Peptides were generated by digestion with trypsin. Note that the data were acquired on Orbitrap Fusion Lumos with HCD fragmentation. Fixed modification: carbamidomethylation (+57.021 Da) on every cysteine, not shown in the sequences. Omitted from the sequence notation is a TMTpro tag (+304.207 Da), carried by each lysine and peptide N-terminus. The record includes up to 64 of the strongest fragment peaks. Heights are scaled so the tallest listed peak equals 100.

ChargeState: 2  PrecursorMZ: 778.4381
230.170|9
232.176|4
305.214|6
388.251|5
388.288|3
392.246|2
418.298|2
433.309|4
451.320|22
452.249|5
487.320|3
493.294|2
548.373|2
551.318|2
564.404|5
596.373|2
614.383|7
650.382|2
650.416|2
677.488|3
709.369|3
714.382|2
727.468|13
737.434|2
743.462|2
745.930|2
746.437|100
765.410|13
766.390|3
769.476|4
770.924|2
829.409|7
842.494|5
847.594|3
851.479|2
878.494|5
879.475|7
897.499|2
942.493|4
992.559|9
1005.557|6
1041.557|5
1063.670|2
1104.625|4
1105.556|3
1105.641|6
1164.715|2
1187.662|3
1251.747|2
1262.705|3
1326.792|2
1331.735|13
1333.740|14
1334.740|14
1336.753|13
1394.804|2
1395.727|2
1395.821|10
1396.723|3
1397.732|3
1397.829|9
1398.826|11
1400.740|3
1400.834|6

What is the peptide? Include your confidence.
#1 M(ox)VYDLYK, near certain, 99%

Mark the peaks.
whole tag at 305.214, y(1)-H2O at 433.309, y(1) at 451.320, b(1) at 452.249, b(2)-CH4SO at 487.320, b(2) at 551.318, y(2)-H2O at 596.373, y(2) at 614.383, b(3)-CH4SO at 650.382, b(3) at 714.382, y(3) at 727.468, precursor-CH4SO(2+) at 746.437, b(4)-CH4SO at 765.410, b(4) at 829.409, y(4) at 842.494, b(5)-CH4SO at 878.494, b(5) at 942.493, y(5) at 1005.557, b(6)-CH4SO at 1041.557, y(6) at 1104.625, b(6) at 1105.556